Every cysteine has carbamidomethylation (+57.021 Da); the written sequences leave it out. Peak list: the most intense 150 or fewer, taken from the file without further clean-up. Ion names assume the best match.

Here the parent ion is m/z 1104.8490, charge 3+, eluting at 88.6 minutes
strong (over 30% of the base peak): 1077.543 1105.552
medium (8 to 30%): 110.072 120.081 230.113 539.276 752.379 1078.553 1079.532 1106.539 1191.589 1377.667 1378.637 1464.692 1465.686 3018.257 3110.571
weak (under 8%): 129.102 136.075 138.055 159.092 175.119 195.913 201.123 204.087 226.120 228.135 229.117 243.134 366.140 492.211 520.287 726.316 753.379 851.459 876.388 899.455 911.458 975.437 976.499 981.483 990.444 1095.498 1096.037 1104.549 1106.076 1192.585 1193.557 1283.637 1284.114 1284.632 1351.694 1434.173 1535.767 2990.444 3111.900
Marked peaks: 159.092 (imm W), 175.119 (y1), 520.287 (y4), 539.276 (y9++), 752.379 (y6), 753.379 (y6 M+1), 851.459 (y7), 1077.543 (y9), 1078.553 (y9 M+1), 1191.589 (y10), 1192.585 (y10 M+1), 1377.667 (y12), 1378.637 (b13), 1464.692 (y13), 1465.686 (y13 M+1)
Match: SDSWSLANLSSTEEIDLSDANPEVTMTMLR
Confidence in the match: 0.90
Elemental formula: C138H222N36O54S2 | Calculated monoisotopic mass: 3311.5174 Da | Matched intensity: 32% | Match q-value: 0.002 | Source protein: Rabankyrin-5 (Ankfy1, Q810B6) | Residues: 90-119 | Measured neutral mass: 3311.525 Da | Residues the ladder does not order: S1-E13, E14-L17, D19-A20, P22-E23, T25-M26, T27-L29

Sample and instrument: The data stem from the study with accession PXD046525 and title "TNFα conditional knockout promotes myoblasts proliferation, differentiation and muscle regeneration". The sample derives from Mus musculus. Experimental condition: material: primary myoblasts; genotype: floxed control (Tnf flox); time: 2 days differentiation; extract: cytoplasmic protein fraction. Peptides were generated by digestion with trypsin. Instrument: Orbitrap Exploris 480 (fragmentation by HCD).